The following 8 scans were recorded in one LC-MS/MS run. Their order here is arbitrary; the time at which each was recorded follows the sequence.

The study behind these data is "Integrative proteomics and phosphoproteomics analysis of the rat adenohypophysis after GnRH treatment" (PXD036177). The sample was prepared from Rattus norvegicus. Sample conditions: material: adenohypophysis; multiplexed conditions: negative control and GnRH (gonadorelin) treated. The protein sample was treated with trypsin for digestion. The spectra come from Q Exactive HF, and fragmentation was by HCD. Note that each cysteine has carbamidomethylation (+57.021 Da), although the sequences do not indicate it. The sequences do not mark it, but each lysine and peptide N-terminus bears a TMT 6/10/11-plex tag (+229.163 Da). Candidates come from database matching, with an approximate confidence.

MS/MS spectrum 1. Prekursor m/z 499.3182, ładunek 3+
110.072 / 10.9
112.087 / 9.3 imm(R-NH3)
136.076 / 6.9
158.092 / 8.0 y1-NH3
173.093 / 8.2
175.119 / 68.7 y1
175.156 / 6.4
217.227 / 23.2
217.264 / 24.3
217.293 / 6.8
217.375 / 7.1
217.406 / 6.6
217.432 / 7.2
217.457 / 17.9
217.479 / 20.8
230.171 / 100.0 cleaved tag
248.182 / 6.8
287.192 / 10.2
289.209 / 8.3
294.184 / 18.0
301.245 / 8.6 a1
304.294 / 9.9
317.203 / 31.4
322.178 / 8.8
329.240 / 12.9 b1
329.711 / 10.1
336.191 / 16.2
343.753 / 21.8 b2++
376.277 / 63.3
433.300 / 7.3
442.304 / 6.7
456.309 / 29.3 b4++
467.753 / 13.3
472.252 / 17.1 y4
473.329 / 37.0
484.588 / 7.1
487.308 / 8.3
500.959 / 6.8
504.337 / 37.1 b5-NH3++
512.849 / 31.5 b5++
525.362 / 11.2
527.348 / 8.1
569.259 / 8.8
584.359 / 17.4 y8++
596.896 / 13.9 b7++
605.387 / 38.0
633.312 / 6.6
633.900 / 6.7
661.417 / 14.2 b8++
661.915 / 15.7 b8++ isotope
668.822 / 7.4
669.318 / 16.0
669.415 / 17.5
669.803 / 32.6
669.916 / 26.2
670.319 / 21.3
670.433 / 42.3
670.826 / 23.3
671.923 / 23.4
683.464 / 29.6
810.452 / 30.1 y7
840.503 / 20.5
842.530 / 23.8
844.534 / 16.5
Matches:
1) VKPQIPAER (high, 99%)
Retention time: 25.1 min

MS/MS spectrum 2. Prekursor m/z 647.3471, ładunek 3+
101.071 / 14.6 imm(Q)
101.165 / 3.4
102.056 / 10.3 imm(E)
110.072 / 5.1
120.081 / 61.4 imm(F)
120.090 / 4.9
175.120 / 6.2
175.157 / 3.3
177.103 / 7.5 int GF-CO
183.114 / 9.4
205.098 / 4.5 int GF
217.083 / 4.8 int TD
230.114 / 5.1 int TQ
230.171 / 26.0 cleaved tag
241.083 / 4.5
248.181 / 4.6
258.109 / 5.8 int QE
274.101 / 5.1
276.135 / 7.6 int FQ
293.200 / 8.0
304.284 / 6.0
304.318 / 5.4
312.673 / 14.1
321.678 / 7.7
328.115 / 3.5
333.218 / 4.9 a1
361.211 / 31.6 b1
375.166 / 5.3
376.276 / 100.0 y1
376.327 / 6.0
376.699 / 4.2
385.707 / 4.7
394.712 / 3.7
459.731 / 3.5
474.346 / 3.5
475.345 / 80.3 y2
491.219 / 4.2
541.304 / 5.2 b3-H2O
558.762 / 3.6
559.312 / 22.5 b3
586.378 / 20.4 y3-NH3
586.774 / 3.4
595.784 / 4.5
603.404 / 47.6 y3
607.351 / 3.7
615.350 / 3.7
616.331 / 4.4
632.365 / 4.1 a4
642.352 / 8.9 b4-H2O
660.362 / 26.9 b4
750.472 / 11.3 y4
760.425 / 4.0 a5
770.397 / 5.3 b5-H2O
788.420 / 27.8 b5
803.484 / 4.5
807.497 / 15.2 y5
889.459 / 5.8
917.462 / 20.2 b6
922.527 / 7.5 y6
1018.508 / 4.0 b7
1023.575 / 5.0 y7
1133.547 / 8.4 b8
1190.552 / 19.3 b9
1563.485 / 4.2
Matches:
1) MPTTQETDGFQVK (high, 99%)
Retention time: 38.3 min

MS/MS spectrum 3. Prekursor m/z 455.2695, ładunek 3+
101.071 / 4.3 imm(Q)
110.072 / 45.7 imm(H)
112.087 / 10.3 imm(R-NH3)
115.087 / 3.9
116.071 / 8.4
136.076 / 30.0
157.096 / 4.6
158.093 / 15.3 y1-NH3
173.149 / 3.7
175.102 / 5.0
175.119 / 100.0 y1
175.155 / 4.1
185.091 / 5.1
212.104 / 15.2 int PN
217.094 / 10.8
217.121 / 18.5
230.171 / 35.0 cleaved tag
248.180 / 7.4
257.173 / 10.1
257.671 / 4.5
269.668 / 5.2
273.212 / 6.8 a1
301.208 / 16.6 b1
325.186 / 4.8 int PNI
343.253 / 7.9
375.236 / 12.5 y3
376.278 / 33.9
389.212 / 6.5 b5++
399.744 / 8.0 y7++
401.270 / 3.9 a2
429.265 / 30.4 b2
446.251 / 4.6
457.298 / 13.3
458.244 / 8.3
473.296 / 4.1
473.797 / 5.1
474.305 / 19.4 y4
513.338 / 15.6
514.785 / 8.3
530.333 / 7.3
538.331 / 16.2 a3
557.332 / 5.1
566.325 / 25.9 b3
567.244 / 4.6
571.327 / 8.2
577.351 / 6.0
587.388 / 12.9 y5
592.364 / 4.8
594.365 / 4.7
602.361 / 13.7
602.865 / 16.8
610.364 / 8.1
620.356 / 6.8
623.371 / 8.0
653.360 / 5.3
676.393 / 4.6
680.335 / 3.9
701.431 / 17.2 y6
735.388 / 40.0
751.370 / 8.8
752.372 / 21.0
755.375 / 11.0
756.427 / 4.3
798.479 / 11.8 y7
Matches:
1) AQHPNIVTVR (fairly high, 90%)
Retention time: 17.6 min

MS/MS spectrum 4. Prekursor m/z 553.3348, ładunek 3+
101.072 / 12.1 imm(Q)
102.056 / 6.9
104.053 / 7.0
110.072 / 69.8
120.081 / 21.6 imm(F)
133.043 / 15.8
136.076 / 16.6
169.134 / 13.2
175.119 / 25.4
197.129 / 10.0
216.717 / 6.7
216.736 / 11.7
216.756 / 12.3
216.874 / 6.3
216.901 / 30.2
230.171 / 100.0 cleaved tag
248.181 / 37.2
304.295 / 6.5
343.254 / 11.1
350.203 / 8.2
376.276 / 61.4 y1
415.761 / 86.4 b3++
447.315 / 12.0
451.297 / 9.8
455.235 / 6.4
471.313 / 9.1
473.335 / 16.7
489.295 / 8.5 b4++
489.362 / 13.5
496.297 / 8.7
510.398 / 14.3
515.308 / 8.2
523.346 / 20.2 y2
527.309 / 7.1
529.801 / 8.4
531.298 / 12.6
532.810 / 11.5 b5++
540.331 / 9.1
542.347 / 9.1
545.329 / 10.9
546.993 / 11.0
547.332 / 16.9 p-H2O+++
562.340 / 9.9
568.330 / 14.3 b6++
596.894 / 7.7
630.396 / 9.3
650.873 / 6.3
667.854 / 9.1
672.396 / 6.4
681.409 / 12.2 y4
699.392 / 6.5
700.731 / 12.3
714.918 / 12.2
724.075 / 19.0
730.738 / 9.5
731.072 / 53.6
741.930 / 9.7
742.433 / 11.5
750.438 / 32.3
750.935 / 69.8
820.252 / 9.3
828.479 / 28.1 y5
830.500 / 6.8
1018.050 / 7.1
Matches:
1) KQDFSAFK (high, 99%)
Retention time: 33.6 min

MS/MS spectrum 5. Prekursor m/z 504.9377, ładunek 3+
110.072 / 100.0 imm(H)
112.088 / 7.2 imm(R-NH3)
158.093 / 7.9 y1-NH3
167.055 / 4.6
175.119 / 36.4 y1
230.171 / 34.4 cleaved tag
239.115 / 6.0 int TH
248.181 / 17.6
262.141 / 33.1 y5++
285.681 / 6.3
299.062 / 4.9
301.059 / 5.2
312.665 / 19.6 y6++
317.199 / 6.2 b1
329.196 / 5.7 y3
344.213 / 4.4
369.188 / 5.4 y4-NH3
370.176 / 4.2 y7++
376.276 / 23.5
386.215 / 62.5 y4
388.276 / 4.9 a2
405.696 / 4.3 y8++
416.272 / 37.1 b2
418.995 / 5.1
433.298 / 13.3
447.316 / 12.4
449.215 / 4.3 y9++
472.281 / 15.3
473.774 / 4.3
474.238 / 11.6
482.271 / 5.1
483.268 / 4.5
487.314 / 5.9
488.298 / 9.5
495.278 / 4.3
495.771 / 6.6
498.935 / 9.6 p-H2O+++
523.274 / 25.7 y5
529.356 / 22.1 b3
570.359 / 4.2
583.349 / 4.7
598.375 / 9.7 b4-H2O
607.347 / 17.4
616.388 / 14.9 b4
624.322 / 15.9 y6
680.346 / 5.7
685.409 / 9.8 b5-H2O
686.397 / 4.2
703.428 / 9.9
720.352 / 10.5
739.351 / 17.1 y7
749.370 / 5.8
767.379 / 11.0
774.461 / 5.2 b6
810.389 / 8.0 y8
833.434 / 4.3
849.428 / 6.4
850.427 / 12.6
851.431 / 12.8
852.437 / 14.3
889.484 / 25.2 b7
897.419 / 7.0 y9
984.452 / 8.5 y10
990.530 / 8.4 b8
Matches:
1) SVISSADTHGGPR (high, 99%)
Retention time: 15.8 min

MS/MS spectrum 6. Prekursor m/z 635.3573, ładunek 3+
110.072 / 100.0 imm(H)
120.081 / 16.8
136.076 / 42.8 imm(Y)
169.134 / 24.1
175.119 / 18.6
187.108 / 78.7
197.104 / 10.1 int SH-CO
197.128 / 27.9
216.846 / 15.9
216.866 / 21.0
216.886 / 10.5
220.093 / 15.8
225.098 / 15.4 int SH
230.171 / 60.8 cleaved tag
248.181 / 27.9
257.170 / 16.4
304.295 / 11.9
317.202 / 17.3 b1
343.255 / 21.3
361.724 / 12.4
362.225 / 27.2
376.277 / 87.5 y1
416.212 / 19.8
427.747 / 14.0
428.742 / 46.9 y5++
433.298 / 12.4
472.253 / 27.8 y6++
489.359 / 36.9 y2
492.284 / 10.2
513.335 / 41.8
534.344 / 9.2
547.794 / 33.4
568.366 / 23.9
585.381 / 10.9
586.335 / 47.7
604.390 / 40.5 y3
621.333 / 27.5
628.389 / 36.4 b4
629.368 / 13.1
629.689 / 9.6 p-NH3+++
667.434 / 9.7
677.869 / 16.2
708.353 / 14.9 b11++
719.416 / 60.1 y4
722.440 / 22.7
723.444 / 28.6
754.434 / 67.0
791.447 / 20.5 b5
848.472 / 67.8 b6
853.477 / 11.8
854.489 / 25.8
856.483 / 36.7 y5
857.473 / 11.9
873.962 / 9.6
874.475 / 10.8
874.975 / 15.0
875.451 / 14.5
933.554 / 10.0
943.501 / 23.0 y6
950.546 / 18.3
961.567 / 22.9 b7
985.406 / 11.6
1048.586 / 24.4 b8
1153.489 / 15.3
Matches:
1) SPTLYGISHDDLK (high, 99%)
Retention time: 37.0 min

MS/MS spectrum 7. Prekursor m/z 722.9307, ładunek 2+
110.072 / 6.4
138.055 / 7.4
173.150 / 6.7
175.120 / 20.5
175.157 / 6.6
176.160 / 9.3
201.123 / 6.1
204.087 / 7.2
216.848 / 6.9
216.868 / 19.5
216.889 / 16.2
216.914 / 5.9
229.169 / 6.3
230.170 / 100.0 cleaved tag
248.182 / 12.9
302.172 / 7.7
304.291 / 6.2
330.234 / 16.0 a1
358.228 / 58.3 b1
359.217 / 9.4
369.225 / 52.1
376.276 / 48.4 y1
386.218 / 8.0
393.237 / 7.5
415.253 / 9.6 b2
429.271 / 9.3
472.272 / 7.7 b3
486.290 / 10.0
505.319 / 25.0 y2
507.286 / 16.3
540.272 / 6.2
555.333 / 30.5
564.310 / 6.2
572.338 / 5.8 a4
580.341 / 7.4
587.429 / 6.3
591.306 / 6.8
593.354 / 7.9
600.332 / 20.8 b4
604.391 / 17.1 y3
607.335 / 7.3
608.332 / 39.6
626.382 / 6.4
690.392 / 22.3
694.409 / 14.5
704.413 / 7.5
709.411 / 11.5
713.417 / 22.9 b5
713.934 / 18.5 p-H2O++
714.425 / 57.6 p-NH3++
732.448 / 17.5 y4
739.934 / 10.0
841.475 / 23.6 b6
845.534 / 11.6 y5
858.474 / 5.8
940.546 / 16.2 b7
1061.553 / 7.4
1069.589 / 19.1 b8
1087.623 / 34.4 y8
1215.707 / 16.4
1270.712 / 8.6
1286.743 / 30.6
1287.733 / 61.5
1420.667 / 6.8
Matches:
1) QGGQLQVEK (high, 99%)
Retention time: 24.4 min

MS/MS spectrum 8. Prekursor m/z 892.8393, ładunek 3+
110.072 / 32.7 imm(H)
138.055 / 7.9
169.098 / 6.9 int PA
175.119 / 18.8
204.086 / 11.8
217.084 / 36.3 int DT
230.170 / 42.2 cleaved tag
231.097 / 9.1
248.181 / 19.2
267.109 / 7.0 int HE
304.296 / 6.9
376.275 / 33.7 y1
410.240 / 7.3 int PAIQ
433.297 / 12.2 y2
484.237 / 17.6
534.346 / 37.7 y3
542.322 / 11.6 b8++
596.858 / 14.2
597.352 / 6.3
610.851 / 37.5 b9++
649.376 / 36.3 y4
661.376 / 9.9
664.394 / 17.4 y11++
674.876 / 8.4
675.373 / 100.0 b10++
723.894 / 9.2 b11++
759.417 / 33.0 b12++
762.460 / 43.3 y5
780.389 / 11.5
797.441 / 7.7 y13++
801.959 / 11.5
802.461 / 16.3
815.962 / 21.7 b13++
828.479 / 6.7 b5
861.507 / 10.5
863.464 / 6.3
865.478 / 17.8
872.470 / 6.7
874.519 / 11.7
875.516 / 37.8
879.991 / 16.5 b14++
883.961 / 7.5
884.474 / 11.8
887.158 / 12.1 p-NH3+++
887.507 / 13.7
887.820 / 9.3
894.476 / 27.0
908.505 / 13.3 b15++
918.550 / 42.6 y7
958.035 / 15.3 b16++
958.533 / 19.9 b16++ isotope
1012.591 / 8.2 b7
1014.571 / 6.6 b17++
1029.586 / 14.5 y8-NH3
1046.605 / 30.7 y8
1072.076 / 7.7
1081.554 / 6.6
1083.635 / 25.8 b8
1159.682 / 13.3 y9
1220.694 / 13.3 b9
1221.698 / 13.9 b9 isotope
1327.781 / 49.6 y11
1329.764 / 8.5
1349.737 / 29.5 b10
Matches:
1) RLEAELAAHEPAIQGVLDTGK (high, 99%)
Retention time: 44.7 min